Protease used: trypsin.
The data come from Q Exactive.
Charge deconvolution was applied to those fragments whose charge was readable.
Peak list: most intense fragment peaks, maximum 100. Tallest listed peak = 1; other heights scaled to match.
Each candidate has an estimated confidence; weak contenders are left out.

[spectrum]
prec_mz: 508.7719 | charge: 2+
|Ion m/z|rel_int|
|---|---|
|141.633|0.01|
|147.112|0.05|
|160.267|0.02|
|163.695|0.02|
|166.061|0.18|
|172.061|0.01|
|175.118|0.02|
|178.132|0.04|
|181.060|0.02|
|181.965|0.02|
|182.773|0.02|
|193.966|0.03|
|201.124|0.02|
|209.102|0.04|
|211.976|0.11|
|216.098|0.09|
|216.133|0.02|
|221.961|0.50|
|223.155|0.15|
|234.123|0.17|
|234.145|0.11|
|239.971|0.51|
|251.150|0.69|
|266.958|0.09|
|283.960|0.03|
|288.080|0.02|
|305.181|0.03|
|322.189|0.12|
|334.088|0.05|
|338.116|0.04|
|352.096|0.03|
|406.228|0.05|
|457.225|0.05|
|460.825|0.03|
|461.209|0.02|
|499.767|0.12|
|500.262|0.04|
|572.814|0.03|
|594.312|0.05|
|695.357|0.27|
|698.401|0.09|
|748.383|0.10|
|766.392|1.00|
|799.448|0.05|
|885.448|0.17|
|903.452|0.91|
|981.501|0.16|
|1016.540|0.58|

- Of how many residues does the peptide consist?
  Residues: 10.

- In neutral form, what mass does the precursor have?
  By the relation M = (m/z − 1.00728) × 2, M is 1015.529 Da.

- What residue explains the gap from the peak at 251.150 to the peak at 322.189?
  With a residue mass of 71.037, alanine (A) matches the gap of 71.039.

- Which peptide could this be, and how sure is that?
  LHATTSTASK
Match confidence: 99%

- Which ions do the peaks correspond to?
  y1 (147.112), int. HA (209.102), y2-18 (216.133), a2 (223.155), y2 (234.145), b2 (251.150), y3 (305.181), b3 (322.189), y4 (406.228), precursor-18^2 (499.767), precursor-17^2 (500.262), y6 (594.312), y7 (695.357), y8-18 (748.383), y8 (766.392), y9-18 (885.448), y9 (903.452), precursor (1016.540)

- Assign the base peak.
  The peak at m/z 766.392 belongs to y8, i.e. the last 8 residues (ATTSTASK), charge 1+.